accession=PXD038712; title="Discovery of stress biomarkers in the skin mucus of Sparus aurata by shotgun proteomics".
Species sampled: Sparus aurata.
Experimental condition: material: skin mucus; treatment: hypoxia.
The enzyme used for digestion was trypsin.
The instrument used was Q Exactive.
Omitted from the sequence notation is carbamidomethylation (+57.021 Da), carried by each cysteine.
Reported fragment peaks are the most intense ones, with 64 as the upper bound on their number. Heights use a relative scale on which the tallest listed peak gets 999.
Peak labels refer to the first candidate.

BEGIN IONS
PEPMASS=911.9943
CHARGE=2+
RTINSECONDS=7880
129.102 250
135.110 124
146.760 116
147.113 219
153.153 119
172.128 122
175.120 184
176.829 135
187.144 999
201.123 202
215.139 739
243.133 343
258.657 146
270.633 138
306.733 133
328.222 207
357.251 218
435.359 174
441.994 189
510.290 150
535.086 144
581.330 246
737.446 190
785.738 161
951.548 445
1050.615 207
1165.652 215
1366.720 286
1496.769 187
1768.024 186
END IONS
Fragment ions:
* 129.102 = y1-H2O+
* 147.113 = y1+
* 187.144 = a2+
* 201.123 = int SL
* 215.139 = b2+
* 243.133 = int LE
* 328.222 = b3+
* 510.290 = y4+
* 581.330 = y5+
* 951.548 = y9+
* 1050.615 = y10+
* 1165.652 = y11+
* 1366.720 = y13+
Candidates: {"TILESNDVSGLLAYSLK": 0.99}
Formula: C81H135N19O28
Matched intensity: 63%
Bonds covered: 9 of 16
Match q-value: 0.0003
Protein match: 26S proteasome non-ATPase regulatory subunit 1 (PSMD1, A0A671Z475)
Protein positions: 167-183
Species: Sparus aurata
Neutral mass: 1821.974 Da
Order not fixed by the main ion series: T1-I2, S5-N6, S9-L12, Y14-L16